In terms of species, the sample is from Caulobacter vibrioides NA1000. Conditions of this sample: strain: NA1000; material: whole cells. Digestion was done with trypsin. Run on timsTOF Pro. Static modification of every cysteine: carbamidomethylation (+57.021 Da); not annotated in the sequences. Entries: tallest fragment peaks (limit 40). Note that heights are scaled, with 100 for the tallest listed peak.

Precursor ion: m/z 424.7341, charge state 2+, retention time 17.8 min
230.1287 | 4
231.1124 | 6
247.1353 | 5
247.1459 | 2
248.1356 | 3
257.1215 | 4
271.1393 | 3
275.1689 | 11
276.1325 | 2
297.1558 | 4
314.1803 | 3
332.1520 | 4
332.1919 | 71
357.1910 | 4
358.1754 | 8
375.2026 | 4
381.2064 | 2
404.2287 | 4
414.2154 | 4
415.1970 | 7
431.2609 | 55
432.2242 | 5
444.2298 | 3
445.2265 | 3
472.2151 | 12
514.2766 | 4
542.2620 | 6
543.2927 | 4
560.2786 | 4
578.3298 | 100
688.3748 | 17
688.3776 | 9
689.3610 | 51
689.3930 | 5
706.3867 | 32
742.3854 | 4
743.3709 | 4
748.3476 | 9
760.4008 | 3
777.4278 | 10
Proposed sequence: AAQFVGGAK (confidence 99%)
Modifications: none; Formula: C38H61N11O11; Explained intensity: 71%; Backbone bonds with an ion: 6 of 8; Protein match: Large ribosomal subunit protein uL4 (rplD, B8H4D5); Location: 80-88; Protein's organism: Caulobacter vibrioides; Precursor neutral mass: 847.454 Da; Order not fixed by the main ion series: G7-K9
What each peak is: 275.1689 y(3), 332.1919 y(4), 431.2609 y(5), 578.3298 y(6), 706.3867 y(7), 777.4278 y(8), 271.1393 b(3), 314.1803 y(4)-H2O, 689.3610 y(7)-NH3, 760.4008 y(8)-NH3, 247.1459 internal FV, 276.1325 internal QF, 375.2026 internal QFV, 432.2242 internal QFVG